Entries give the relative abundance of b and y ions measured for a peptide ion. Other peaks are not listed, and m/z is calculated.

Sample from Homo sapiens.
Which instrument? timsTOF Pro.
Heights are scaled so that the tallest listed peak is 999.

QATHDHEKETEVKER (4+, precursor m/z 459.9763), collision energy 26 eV
216.632; I=550 = y3++
266.166; I=315 = y4++
304.162; I=168 = y2
381.211; I=382 = y6++
432.257; I=999 = y3
531.325; I=375 = y4
574.301; I=248 = y9++
642.831; I=476 = y10++
660.367; I=282 = y5
700.344; I=362 = y11++
761.415; I=261 = y6
1147.595; I=67 = y9

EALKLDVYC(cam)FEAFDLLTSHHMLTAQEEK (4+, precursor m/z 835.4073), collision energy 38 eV
276.155; I=234 = y2
405.198; I=282 = y3
409.716; I=244 = y7++
442.266; I=255 = b4
466.758; I=244 = b8++
475.237; I=457 = y8++
533.257; I=298 = y4
546.773; I=159 = b9++
555.350; I=383 = b5
604.294; I=367 = y5
612.296; I=260 = y10++
620.308; I=313 = b10++
655.812; I=234 = y11++
670.377; I=207 = b6
684.829; I=627 = b11++
705.341; I=388 = y6
706.335; I=207 = y12++
720.347; I=377 = b12++
762.877; I=255 = y13++
769.445; I=999 = b7
818.425; I=122 = y7
819.419; I=404 = y14++
851.395; I=112 = b14++
876.933; I=356 = y15++
932.509; I=191 = b8
949.466; I=250 = y8
950.467; I=590 = y16++
985.986; I=441 = y17++
1050.507; I=255 = y18++
1086.525; I=58 = y9
1092.539; I=308 = b9
1124.041; I=553 = y19++
1127.048; I=69 = b19++
1195.578; I=292 = b20++
1204.057; I=361 = y20++
1223.584; I=276 = y10
1310.616; I=117 = y11
1368.650; I=58 = b11
1411.663; I=122 = y12
1524.748; I=69 = y13

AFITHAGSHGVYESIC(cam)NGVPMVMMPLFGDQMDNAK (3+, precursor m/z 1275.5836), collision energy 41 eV
332.193; I=103 = y3
706.319; I=103 = y6
865.901; I=309 = b16++
912.911; I=443 = y16++
990.956; I=309 = y18++
1000.968; I=999 = b19++
1049.494; I=433 = b20++
1164.549; I=113 = b22++
1366.613; I=381 = y12
1457.681; I=773 = b14

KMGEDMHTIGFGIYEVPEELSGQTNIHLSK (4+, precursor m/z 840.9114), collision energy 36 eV
234.145; I=587 = y2
347.229; I=366 = y3
406.735; I=36 = y7++
415.170; I=380 = b7++
446.207; I=132 = b4
465.694; I=579 = b8++
470.764; I=92 = y8++
484.288; I=313 = y4
499.275; I=188 = y9++
522.236; I=480 = b9++
542.791; I=380 = y10++
550.747; I=277 = b10++
561.234; I=309 = b5
597.372; I=206 = y5
599.333; I=135 = y11++
624.281; I=291 = b11++
652.792; I=594 = b12++
663.854; I=309 = y12++
692.274; I=100 = b6
709.334; I=928 = b13++
711.415; I=533 = y6
728.376; I=338 = y13++
776.902; I=914 = y14++
790.865; I=480 = b14++
812.462; I=462 = y7
826.436; I=291 = y15++
829.333; I=277 = b7
855.387; I=999 = b15++
890.957; I=206 = y16++
904.921; I=658 = b16++
930.381; I=281 = b8
940.521; I=206 = y8
972.489; I=412 = y17++
997.543; I=356 = y9
1017.969; I=231 = b18++
1029.031; I=149 = y18++
1043.465; I=36 = b9
1057.542; I=164 = y19++
1082.490; I=195 = b19++
1084.575; I=238 = y10
1100.486; I=206 = b10
1131.076; I=224 = y20++
1139.032; I=188 = b20++
1159.587; I=149 = y21++
1182.548; I=146 = b21++
1197.659; I=213 = y11
1211.059; I=36 = b22++
1216.129; I=39 = y22++
1247.555; I=181 = b11
1266.653; I=82 = y23++
1275.088; I=139 = b23++
1304.576; I=231 = b12
1326.701; I=92 = y12
1382.633; I=39 = b25++
1439.175; I=124 = b26++
1455.744; I=92 = y13
1552.797; I=110 = y14

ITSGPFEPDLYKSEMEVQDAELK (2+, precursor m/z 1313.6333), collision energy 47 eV
260.197; I=999 = y2
460.277; I=999 = y4
575.304; I=196 = y5
603.314; I=470 = b6
732.356; I=842 = b7